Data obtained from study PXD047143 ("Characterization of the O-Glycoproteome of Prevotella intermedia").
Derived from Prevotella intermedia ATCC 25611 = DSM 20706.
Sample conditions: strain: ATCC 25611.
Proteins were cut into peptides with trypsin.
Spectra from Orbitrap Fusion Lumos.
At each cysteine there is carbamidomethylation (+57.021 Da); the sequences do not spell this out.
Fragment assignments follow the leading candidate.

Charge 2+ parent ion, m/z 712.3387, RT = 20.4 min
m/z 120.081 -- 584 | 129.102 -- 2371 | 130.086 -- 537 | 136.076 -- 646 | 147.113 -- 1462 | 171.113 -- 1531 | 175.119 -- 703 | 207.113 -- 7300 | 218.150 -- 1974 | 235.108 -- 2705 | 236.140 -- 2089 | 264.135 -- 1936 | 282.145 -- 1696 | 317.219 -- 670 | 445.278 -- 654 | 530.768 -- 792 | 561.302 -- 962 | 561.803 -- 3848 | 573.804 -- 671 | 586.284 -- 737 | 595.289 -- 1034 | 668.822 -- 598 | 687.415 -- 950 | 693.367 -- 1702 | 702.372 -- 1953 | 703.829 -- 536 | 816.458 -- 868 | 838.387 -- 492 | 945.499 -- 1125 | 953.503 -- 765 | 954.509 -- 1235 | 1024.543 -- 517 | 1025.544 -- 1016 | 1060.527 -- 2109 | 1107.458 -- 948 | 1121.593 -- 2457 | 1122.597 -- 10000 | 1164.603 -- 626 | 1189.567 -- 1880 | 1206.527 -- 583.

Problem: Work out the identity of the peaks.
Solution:
* 120.081 = imm F
* 129.102 = y1-H2O
* 130.086 = y1-NH3
* 147.113 = y1
* 171.113 = internal-VA
* 207.113 = a2
* 218.150 = y2
* 235.108 = b2
* 317.219 = y3
* 445.278 = y4
* 530.768 = y9^2
* 586.284 = y10-H2O^2
* 595.289 = y10^2
* 668.822 = y11^2
* 687.415 = y6
* 703.829 = prec-NH3^2
* 816.458 = y7
* 945.499 = y8
* 1060.527 = y9
* 1107.458 = b9
* 1189.567 = y10
* 1206.527 = b10

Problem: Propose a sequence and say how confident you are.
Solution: SFEDEENKQVAK
Confidence in the match: near certain
Runners-up: nothing close

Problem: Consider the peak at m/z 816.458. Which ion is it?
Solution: What appears at m/z 816.458 is y7, namely the last 7 residues (ENKQVAK), charge 1+.

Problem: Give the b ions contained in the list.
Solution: b2, b9 and b10.